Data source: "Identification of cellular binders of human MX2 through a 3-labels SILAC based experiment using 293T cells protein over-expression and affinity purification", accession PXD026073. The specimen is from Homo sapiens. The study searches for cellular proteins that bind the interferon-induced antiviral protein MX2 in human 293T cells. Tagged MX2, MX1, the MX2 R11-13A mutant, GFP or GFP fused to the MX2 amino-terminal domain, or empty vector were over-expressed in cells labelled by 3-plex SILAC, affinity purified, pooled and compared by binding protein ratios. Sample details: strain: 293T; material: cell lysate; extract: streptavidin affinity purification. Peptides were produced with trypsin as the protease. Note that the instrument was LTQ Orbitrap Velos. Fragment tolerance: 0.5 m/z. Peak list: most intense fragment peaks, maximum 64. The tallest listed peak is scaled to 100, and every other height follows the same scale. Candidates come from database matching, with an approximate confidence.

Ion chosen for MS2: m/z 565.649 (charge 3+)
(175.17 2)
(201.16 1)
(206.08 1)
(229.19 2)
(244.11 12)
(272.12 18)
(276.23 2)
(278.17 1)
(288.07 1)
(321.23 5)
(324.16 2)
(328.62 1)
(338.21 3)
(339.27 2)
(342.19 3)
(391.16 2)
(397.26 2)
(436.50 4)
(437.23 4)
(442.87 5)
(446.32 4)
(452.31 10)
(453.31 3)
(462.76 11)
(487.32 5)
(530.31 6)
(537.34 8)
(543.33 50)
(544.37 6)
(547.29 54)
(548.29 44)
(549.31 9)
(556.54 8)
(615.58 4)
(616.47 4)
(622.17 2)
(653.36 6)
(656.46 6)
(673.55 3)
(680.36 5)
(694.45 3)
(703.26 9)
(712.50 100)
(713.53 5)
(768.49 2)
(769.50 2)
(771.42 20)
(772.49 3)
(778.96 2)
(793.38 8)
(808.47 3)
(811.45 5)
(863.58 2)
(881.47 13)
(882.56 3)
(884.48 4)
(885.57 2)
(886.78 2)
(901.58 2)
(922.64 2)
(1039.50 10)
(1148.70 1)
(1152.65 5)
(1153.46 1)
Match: D[Carbamidomethyl]VPDLTLIDLPGITR, very low; else [Carbamidomethyl]-DVPDLTLIDLPGITR, very low; else DVPD[Carbamidomethyl]LTLIDLPGITR, very low
Explained peaks (first sequence):
712.50 → y13^2+
543.33 → y5
771.42 → y7
272.12 → b2
244.11 → a2
462.76 → b8^2+
1039.50 → b9
793.38 → b7-18
656.46 → y6
544.37 → y5 isotope
680.36 → b6-18
811.45 → b7
442.87 → y8^2+
1152.65 → b10
446.32 → y4
884.48 → y8
772.49 → y7 isotope
397.26 → b7-18^2+
885.57 → y8 isotope
1153.46 → b10 isotope